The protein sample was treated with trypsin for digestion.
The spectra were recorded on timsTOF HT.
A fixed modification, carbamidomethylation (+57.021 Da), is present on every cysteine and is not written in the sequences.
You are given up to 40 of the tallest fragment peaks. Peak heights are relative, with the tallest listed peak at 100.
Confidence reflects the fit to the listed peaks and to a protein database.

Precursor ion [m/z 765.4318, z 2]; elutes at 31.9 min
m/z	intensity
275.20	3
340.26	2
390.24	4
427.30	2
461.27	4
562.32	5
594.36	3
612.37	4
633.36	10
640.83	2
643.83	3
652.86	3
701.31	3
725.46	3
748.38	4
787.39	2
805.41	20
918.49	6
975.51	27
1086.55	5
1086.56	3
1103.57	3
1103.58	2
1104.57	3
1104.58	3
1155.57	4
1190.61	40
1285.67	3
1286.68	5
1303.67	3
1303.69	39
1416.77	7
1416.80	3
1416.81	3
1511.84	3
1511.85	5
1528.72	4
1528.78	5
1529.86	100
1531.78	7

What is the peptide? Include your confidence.
IILSQGLGDATADKK
Chance of being right: 99%
Competing matches: none close

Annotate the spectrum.
y2+ 275.20, b3+ 340.26, y3+ 390.24, b4+ 427.30, y4+ 461.27, y5+ 562.32, b6-H2O+ 594.36, b6+ 612.37, y6+ 633.36, y13-NH3++ 643.83, b7+ 725.46, y7+ 748.38, y8-H2O+ 787.39, y8+ 805.41, y9+ 918.49, y10+ 975.51, y11-NH3+ 1086.55, y11+ 1103.57, y11+ isotope 1104.57, y12+ 1190.61, y13-H2O+ 1285.67, y13-NH3+ 1286.68, y13+ 1303.69, y14+ 1416.77, precursor+ 1529.86

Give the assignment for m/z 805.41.
At m/z 805.41: y8+, corresponding to the last 8 residues (GDATADKK), charge 1+.

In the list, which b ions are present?
b3, b4, b6 and b7.